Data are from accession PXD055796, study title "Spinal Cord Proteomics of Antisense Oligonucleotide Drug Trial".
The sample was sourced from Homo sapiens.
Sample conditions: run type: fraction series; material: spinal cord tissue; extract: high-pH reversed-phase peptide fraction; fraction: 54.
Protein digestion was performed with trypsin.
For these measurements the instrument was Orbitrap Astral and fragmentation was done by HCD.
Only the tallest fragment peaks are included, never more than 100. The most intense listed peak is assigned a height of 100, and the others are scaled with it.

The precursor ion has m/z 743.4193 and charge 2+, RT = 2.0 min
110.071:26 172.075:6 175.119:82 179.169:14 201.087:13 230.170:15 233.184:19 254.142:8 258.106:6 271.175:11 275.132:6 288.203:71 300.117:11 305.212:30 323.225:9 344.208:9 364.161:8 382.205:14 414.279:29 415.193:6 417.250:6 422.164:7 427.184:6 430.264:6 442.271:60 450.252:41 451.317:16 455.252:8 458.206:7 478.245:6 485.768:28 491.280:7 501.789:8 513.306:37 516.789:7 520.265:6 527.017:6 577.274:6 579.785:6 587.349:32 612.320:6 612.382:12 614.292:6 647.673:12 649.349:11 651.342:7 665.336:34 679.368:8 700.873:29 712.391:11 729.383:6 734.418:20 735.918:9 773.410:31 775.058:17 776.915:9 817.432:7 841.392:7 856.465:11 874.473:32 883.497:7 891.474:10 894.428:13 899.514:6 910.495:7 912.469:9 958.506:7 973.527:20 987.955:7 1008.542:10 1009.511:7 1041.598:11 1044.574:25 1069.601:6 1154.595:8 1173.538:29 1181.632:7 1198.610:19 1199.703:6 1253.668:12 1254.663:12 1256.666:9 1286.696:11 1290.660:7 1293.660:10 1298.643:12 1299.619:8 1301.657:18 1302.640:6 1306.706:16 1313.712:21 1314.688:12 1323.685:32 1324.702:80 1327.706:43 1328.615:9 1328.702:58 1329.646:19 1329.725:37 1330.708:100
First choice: (tmtpro)-HAVTGEAVELR, confident
PTMs: a TMTpro tag on the N-terminus | Chemical formula: C58[13C]7H109N17[15N]2O20 | Theoretical neutral mass: 1484.8272 Da | Explained intensity: 36% | Cleavages seen: 9 of 10 | Source protein: Prostamide/prostaglandin F synthase (PRXL2B, Q8TBF2) | Residues: 16-26 | Precursor neutral mass: 1484.824 Da
Labelled peaks: 110.07 = imm. H, 175.12 = y1, 258.11 = int GEA, 271.18 = y2-NH3, 288.20 = y2, 305.21 = intact tag, 414.28 = a1, 417.25 = y3, 442.27 = b1, 450.25 = b6^2, 485.77 = b7^2, 513.31 = b2, 587.35 = y5, 612.38 = b3, 734.42 = parent-H2O^2, 773.41 = y7, 856.47 = y8-H2O, 874.47 = y8, 973.53 = y9, 1041.60 = a8, 1044.57 = y10, 1069.60 = b8